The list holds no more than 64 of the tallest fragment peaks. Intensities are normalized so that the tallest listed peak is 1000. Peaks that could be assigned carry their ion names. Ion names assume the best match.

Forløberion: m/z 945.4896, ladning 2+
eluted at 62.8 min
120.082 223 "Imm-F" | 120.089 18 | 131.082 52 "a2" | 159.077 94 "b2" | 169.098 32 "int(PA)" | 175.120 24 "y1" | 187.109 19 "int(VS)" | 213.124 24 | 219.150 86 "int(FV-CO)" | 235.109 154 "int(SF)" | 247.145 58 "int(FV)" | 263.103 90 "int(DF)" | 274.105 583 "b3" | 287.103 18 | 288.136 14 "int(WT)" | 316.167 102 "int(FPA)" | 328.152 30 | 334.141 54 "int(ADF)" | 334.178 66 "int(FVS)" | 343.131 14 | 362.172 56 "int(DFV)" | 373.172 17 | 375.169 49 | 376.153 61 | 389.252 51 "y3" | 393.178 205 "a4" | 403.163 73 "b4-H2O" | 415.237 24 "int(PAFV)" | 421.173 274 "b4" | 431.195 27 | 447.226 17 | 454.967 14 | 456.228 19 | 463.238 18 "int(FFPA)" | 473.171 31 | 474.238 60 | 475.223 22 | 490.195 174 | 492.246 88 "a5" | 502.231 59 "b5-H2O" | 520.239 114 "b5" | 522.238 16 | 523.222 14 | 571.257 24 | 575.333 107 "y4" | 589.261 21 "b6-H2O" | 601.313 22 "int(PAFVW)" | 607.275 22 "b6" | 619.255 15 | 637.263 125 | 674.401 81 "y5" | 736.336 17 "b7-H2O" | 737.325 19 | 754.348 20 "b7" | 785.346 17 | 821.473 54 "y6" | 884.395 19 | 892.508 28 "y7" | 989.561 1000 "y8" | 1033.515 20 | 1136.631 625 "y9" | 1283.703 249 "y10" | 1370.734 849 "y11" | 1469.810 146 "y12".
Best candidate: SADFVSFFPAFVWTLR
Assignment confidence: near certain, 99%
Not ruled out: -
Precursor error: +7.1 ppm
Cleavages seen: 13 of 15
From protein: Guanylate-binding protein 2 (GBP2, P32456)
Measured neutral mass: 1888.965 Da
Order taken from the database: S1-A2, T14-L15

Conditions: Species: Homo sapiens. Fragment ions were generated by HCD.